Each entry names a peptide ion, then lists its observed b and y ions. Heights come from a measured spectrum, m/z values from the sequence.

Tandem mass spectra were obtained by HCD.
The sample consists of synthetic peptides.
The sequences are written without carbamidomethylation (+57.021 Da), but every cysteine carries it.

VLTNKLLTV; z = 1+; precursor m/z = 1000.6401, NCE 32
213.16;14 [b2]  219.13;1 [y2]  314.21;10 [b3]  428.25;9 [b4]  556.35;29 [b5]
573.40;11 [y5]  669.43;100 [b6]  687.44;4 [y6]  782.51;50 [b7]  788.49;5 [y7]
883.56;16 [b8]  901.57;2 [y8]

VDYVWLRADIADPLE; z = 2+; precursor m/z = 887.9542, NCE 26
148.06;3 [y1]  215.10;3 [b2]  261.14;7 [y2]  358.20;100 [y3]  378.17;18 [b3]
473.22;22 [y4]  477.23;5 [b4]  544.26;7 [y5]  559.79;1 [b9++]  616.33;3 [b10++]
657.35;3 [y6]  663.31;3 [b5]  709.36;8 [b12++]  757.89;11 [b13++]  776.40;2 [b6]
814.43;4 [b14++]  843.41;2 [y8]  932.50;6 [b7]  999.51;9 [y9]  1003.54;4 [b8]
1112.59;8 [y10]  1118.56;12 [b9]  1231.65;21 [b10]  1298.67;15 [y11]  1302.68;26 [b11]
1397.74;2 [y12]  1417.71;77 [b12]  1627.85;1 [b14]

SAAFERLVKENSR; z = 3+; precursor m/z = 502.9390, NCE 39
159.08;54 [b2]  175.12;13 [y1]  230.11;8 [b3]  262.15;4 [y2]  317.17;3 [y5++]
331.67;1 [b6++]  366.70;1 [y6++]  376.19;16 [y3]  423.25;1 [y7++]  501.30;16 [y8++]
501.79;6 [b9++]  505.24;18 [y4]  565.82;16 [y9++]  566.31;8 [b10++]  623.33;1 [b11++]
633.33;18 [y5]  639.35;51 [y10++]  662.33;4 [b6]  666.85;11 [b12++]  674.87;100 [y11++]
710.39;18 [y12++]  732.40;7 [y6]  775.41;2 [b7]  845.48;8 [y7]  874.48;1 [b8]
1002.57;1 [b9]  1130.63;1 [y9]

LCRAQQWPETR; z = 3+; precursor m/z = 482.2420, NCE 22
175.12;1 [y1]  251.63;21 [y4++]  274.12;1 [b2]  276.17;8 [y2]  315.16;5 [b5++]
344.67;4 [y5++]  379.19;18 [b6++]  405.21;3 [y3]  408.70;2 [y6++]  430.22;2 [b3]
472.23;30 [b7++]  472.73;14 [y7++]  501.26;1 [b4]  502.26;100 [y4]  520.76;2 [b8++]
585.28;1 [b9++]  586.30;7 [y9++]  629.32;7 [b5]  666.32;15 [y10++]  688.34;15 [y5]
757.38;24 [b6]  816.40;4 [y6]  943.46;7 [b7]  944.46;3 [y7]

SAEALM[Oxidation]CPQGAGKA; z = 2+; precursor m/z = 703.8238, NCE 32
159.08;70 [b2]  218.15;10 [y2]  275.17;46 [y3]  288.12;80 [b3]  346.21;13 [y4]
359.16;63 [b4]  403.23;48 [y5]  468.21;10 [y9++]  472.24;21 [b5]  524.75;5 [y10++]
619.28;12 [b6]  628.34;100 [y7]  779.31;10 [b7]  788.37;80 [y8]  935.41;87 [y9]
1048.49;52 [y10]  1119.53;32 [y11]  1248.57;4 [y12]